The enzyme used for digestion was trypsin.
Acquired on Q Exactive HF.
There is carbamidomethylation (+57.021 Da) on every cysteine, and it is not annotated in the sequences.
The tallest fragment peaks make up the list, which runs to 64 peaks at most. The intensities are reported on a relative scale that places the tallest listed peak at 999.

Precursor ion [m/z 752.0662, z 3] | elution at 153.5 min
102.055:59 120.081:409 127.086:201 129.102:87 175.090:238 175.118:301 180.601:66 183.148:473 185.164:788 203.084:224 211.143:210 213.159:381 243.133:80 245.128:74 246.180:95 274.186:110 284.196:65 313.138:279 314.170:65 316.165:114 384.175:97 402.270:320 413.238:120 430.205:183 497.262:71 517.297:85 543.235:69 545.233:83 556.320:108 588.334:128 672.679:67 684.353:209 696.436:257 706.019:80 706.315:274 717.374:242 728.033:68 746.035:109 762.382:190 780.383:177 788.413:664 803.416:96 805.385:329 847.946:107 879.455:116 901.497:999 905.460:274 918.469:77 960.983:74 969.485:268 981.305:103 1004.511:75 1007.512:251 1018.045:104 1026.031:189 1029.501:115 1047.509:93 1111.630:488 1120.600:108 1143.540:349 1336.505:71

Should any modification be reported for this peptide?
No modification to report.

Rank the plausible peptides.
VIAEWDPFANPILAEADGVVK 0.99

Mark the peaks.
y9 at 901.497, a2 at 185.164, y8 at 788.413, y11 at 1111.630, internal-PI-CO at 183.148, imm. F at 120.081, b2 at 213.159, b10 at 1143.540, y4 at 402.270, y7 at 717.374, internal-PI at 211.143, internal-PFAN at 430.205, y6 at 588.334, b4 at 413.238, b9 at 1029.501, internal-PFA at 316.165, y11^2+ at 556.320, y2 at 246.180, y1-H2O at 129.102, y5 at 517.297, internal-PF at 245.128, internal-IAE at 314.170, b3 at 284.196, imm. E at 102.055

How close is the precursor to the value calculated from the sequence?
Expected m/z 752.0633; deviation +3.8 ppm.